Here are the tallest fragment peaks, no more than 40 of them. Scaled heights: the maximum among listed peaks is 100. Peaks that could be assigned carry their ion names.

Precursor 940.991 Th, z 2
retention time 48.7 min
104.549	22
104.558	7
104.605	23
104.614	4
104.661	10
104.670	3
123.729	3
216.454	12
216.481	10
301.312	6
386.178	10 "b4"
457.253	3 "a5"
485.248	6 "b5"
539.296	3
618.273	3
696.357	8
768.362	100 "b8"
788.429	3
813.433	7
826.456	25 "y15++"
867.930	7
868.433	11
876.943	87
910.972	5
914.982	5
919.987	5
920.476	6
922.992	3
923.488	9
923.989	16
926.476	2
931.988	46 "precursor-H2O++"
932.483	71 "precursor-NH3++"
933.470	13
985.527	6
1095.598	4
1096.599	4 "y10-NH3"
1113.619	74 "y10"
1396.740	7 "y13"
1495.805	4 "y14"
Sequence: GGDRVPADLRIISSHGCK, 0.90
Modified residues: none; Matched intensity: 54%; Backbone bonds with an ion: 4 of 17; Source protein: Sodium/potassium-transporting ATPase subunit alpha-2 (Atp1a2, Q6PIE5); Position in protein: 193-210; Observed mass: 1879.967 Da; Residues whose order the peaks leave open: G1-D3, P6-D8, L9-K18

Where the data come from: Sample origin: Mus musculus. Digest: trypsin. Instrument = Q Exactive HF; fragmentation = HCD.